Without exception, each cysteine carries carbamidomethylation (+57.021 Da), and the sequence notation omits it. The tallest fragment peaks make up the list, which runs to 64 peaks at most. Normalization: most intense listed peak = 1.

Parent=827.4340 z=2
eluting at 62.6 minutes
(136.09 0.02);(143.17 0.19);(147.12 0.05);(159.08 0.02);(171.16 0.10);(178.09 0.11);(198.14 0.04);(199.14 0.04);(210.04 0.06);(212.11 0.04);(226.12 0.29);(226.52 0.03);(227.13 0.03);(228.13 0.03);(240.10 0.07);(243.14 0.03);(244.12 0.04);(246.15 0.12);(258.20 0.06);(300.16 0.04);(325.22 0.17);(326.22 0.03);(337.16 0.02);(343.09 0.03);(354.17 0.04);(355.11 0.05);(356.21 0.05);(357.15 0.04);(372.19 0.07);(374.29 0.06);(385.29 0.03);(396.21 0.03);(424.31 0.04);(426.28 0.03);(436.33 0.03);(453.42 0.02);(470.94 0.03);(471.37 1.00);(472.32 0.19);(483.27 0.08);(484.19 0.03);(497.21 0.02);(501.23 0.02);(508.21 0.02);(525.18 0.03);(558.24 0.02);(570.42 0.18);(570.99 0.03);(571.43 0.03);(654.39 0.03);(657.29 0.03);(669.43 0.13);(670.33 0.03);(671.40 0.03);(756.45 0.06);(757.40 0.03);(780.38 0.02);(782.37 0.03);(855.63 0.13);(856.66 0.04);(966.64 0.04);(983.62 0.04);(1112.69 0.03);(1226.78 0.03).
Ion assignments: 147.12 is y(1) | 246.15 is y(2) | 374.29 is y(3) | 471.37 is y(4) | 570.42 is y(5) | 669.43 is y(6) | 855.63 is y(7) | 983.62 is y(8) | 1112.69 is y(9) | 1226.78 is y(10) | 171.16 is b(2) | 300.16 is b(3) | 453.42 is y(4)-H2O | 966.64 is y(8)-NH3 | 525.18 is b(5)-NH3 | 654.39 is b(6)-NH3 | 782.37 is b(7)-NH3 | 143.17 is a(2) | 159.08 is W immonium | 472.32 is y(4) isotope | 670.33 is y(6) isotope | 856.66 is y(7) isotope
ID: GIEQNEQWVVPQVK
Estimated probability: 0.99
Mods: none | Calculated monoisotopic mass: 1652.8522 Da | Precursor error: +0.7 ppm | Matched intensity: 56% | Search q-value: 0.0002 | Neutral mass: 1652.853 Da | Order not shown by the fragments: G1-I2

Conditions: Protease for the digest: trypsin. Precursors were fragmented using HCD. MS2 resolution: low (0.5 m/z tolerance).